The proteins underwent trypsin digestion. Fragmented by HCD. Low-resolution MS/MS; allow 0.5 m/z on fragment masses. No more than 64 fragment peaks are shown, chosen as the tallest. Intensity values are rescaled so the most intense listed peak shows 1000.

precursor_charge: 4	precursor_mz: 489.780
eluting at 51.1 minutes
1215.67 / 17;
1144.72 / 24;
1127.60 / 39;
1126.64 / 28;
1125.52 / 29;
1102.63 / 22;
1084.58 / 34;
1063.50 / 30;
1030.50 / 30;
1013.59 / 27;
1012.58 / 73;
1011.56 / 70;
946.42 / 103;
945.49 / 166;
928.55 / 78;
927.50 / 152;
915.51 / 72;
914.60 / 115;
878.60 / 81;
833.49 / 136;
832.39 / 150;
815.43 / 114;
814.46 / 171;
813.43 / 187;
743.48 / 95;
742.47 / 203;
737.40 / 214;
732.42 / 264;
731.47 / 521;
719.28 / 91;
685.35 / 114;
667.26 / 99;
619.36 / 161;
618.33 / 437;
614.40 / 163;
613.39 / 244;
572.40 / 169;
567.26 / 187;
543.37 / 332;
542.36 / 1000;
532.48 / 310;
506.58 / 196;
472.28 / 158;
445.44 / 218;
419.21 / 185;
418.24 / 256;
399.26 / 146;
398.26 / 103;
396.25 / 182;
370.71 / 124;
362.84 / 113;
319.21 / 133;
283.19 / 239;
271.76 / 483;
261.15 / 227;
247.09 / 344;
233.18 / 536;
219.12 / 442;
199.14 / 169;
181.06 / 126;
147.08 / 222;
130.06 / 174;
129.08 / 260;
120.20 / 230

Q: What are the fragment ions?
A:
* 147.08 = y_1
* 445.44 = y_4
* 542.36 = y_5
* 271.76 = y_5++
* 613.39 = y_6
* 742.47 = y_7
* 813.43 = y_8
* 914.60 = y_9
* 1011.56 = y_10
* 506.58 = y_10++
* 261.15 = b_2
* 832.39 = b_7
* 945.49 = b_8
* 572.40 = b_10++
* 129.08 = y_1-H2O
* 927.50 = b_8-H2O
* 1125.52 = b_10-H2O
* 233.18 = a_2
* 120.20 = imm F
* 543.37 = y_5 isotope
* 743.48 = y_7 isotope
* 915.51 = y_9 isotope
* 928.55 = b_8-H2O isotope
* 946.42 = b_8 isotope

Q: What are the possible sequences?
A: LFIFHSSLPTAEAPGKLK [confident]

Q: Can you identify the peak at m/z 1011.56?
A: m/z 1011.56 corresponds to y_10, i.e. the last 10 residues (PTAEAPGKLK), charge 1+.

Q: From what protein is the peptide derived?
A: SEC24 homolog D, COPII coat complex component (Sec24d, Q6NXL1), residues 577 to 594.

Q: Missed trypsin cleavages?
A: The peptide has 1, after K16.

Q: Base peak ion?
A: The ion y_5 gives the peak at m/z 542.36; it corresponds to the last 5 residues (PGKLK), charge 1+.